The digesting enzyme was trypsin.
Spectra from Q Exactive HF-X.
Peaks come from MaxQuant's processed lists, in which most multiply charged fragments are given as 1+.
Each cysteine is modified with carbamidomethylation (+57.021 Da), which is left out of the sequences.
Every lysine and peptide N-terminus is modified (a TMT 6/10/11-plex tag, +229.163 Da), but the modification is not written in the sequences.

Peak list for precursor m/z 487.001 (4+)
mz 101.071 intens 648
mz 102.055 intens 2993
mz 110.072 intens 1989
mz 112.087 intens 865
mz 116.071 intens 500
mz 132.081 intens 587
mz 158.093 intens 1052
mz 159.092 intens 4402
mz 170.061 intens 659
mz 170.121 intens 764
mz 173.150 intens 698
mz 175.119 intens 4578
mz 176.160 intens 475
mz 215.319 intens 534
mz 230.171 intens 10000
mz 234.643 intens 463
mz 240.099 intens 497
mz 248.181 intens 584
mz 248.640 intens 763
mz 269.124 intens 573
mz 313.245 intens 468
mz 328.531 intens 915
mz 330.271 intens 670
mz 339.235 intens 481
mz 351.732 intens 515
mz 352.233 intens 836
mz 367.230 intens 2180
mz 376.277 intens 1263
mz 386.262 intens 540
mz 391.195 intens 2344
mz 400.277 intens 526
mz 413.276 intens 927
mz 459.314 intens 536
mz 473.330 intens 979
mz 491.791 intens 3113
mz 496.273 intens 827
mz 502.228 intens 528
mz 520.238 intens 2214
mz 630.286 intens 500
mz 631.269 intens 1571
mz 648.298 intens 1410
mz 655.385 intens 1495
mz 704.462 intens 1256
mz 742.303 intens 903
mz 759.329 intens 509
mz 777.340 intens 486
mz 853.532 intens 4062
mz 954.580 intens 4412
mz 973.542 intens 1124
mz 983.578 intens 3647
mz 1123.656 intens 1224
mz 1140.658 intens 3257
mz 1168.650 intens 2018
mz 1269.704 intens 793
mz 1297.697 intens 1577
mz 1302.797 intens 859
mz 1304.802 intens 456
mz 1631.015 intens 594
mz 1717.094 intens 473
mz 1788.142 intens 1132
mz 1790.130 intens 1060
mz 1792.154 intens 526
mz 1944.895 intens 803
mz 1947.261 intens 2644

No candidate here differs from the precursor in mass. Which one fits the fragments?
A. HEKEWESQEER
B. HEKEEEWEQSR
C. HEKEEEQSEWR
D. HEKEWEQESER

D (HEKEWEQESER).

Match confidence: firm, 99%
Identified fragments:
* 101.071 = Imm-Q
* 102.055 = Imm-E
* 110.072 = Imm-H
* 112.087 = Imm-R-NH3
* 158.093 = y1-NH3
* 159.092 = Imm-W
* 175.119 = y1
* 230.171 = intact tag
* 248.640 = b2 2+
* 339.235 = a1
* 367.230 = b1
* 391.195 = y3
* 491.791 = b4 2+
* 496.273 = b2
* 502.228 = y4-H2O
* 520.238 = y4
* 630.286 = y5-H2O
* 631.269 = y5-NH3
* 648.298 = y5
* 759.329 = y6-H2O
* 777.340 = y6
* 853.532 = b3
* 1140.658 = a5
* 1168.650 = b5
* 1269.704 = a6
* 1297.697 = b6